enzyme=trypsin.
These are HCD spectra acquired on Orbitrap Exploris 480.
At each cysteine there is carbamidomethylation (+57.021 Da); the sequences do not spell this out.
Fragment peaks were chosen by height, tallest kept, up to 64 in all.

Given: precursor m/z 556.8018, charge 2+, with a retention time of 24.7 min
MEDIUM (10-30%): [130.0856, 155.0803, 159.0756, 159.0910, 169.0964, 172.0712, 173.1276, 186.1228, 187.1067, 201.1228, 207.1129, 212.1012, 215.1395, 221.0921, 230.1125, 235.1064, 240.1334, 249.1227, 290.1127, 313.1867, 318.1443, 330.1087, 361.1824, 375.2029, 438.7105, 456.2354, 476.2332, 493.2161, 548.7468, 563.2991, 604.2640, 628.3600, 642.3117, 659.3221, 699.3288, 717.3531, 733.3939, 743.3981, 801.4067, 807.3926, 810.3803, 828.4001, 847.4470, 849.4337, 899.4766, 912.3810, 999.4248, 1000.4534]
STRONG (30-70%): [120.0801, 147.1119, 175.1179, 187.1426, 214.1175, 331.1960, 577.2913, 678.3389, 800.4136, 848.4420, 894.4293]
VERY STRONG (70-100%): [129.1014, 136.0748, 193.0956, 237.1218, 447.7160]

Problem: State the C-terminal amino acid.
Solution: Lysine, written K.

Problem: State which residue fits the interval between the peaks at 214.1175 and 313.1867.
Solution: Subtraction gives 99.0692, which matches the residue mass of valine (V) (99.0684).

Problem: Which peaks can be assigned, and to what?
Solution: y1 = 147.1119; y3 = 331.1960; y6 = 628.3600; y7 = 743.3981; y8 = 800.4136; y9 = 899.4766; b2 = 214.1175; b3 = 313.1867; y1-18 = 129.1014; y1-17 = 130.0856; a2 = 186.1228

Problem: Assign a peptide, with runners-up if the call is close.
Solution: VNVGDSPLPSK
Estimated probability: 0.99
Also possible: -

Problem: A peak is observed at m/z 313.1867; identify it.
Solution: m/z: 313.1867 | Ion: b3 | Description: the first 3 residues (VNV), charge 1+

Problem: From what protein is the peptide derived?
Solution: Serine/threonine-protein kinase WARTS homolog (wts-1, O45797), residues 321 to 331.

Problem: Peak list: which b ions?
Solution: b2 and b3.